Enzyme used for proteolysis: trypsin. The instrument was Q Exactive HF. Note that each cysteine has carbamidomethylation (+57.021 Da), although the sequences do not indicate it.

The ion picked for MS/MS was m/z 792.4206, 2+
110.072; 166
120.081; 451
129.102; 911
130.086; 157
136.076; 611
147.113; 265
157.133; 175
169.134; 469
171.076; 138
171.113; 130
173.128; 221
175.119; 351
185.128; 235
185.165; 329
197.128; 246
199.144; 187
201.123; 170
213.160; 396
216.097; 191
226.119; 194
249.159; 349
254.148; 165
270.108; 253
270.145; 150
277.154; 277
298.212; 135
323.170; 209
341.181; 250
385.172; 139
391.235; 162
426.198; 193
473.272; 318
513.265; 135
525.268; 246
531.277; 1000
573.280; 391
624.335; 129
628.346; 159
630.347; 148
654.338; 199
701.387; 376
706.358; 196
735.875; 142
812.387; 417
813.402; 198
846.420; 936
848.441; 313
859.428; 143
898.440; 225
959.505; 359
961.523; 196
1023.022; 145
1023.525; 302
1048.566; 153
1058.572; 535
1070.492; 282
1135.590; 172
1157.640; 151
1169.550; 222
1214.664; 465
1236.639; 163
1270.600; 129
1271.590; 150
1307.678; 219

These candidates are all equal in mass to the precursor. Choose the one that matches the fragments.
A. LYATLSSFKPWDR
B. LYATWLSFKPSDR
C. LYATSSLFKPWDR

Best fit: C
b and y ions matched in the spectrum: 9 for A, 7 for B and 11 for C.

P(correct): 0.90
Peak assignments:
  175.119 y_1 +R
  573.280 y_4 +PWD
  848.441 y_6 +FK
  961.523 y_7 +L
  1048.566 y_8 +S
  1135.590 y_9 +S
  1236.639 y_10 +T
  1307.678 y_11 +A
  654.338 y_11^2
  735.875 y_12^2 +Y
  277.154 b_2 +LY
  249.159 a_2
  120.081 F immonium
  136.076 Y immonium
Apparently also in the isolation window: DGPVGVVIPVEGTTDK (2+), giving y_1 147.113, b_3 270.108, b_5 426.198, b_6 525.268, b_7 624.335, y_8 846.420, y_9 959.505, y_10 1058.572, y_11 1157.640, y_12 1214.664